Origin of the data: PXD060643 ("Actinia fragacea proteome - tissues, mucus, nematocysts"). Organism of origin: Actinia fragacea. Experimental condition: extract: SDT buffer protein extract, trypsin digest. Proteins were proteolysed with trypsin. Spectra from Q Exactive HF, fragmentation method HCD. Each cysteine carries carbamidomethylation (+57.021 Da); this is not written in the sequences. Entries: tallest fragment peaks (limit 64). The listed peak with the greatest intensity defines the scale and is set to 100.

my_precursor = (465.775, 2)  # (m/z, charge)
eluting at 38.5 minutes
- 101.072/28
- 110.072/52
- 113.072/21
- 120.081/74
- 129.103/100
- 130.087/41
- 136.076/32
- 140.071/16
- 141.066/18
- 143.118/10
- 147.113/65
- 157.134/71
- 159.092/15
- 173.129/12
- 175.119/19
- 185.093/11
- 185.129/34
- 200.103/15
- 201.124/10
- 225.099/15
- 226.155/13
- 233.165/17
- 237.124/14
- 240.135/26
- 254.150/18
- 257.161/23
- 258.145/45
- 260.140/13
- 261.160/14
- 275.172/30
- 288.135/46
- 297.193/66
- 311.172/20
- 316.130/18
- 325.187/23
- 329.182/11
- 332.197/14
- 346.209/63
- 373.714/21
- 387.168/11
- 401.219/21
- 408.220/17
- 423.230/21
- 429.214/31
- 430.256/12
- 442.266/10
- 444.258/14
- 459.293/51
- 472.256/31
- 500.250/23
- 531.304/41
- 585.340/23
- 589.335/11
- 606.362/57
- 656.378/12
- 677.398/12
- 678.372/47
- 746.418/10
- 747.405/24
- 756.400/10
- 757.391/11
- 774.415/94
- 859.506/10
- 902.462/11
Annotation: y1 +K 147.113; y2 +Q 275.172; y3 +A 346.209; y4 +L 459.293; y6 +TW 746.418; y6²⁺ 373.714; y7 +L 859.506; y7²⁺ 430.256; b2 +AL 185.129; b4 +TW 472.256; b5 +L 585.340; b6 +A 656.378; y1-H2O 129.103; y1-NH3 130.087; y2-H2O 257.161; y2-NH3 258.145; y3-NH3 329.182; y4-NH3 442.266; a2 157.134; a4 444.258; int(LTW) 401.219; imm. Q 101.072; imm. W 159.092
Assignment: ALTWLAQK - confident
Modified residues: none
Molecular formula: C44H71N11O11
Monoisotopic mass: 929.5335 Da
From protein: Alpha-2-macroglobulin (A2M, Q7SIH1)
Protein positions: 1103-1110
Measured neutral mass: 929.535 Da